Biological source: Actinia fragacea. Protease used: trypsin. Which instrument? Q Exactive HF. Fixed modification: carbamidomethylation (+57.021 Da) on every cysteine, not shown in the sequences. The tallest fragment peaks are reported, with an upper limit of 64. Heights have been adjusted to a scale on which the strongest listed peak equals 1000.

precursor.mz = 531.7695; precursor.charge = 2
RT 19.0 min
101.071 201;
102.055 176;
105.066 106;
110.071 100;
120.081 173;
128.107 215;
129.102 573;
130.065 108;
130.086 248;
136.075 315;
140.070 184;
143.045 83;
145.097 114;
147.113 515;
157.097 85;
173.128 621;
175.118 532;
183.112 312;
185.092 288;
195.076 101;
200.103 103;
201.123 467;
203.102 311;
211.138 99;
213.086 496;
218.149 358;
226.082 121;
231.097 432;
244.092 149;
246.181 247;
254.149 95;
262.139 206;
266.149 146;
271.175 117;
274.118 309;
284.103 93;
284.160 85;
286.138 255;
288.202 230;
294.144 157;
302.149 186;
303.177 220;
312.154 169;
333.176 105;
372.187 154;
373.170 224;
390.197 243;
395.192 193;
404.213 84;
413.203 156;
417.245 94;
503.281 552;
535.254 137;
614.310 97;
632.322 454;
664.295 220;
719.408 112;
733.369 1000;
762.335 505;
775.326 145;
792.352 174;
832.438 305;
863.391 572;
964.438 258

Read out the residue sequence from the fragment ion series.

The precursor at m/z 531.7695, charge 2+, has a neutral mass of 1061.524 Da.

We read the y series from the C-terminus, starting from water plus a proton (19.018):
y1 147.113: +128.095 = K
y2 262.139: +115.026 = D
y3 390.197: +128.058 = Q
y4 503.281: +113.084 = L/I
y5 632.322: +129.041 = E
y6 733.369: +101.047 = T
y7 832.438: +99.069 = V
Difference between MH+ and the last y ion: 230.09 = a gap that may be E + T, or M + V (this step gives no order)

These singly charged ions give only part of the sequence: [230.09]VTELQDK. L is written for L/I.

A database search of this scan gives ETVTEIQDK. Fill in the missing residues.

230.09: ET, 230.090 by calculation
Its calculated mass is 1061.524 Da, and the precursor gives 1061.524.

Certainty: 0.99
Fragment ions: [(147.11, "y1"), (262.14, "y2"), (390.20, "y3"), (503.28, "y4"), (632.32, "y5"), (733.37, "y6"), (832.44, "y7"), (231.10, "b2"), (129.10, "y1-H2O"), (130.09, "y1-NH3"), (372.19, "y3-H2O"), (373.17, "y3-NH3"), (614.31, "y5-H2O"), (213.09, "b2-H2O"), (312.15, "b3-H2O"), (413.20, "b4-H2O"), (102.06, "a1"), (203.10, "a2"), (101.07, "immonium Q")]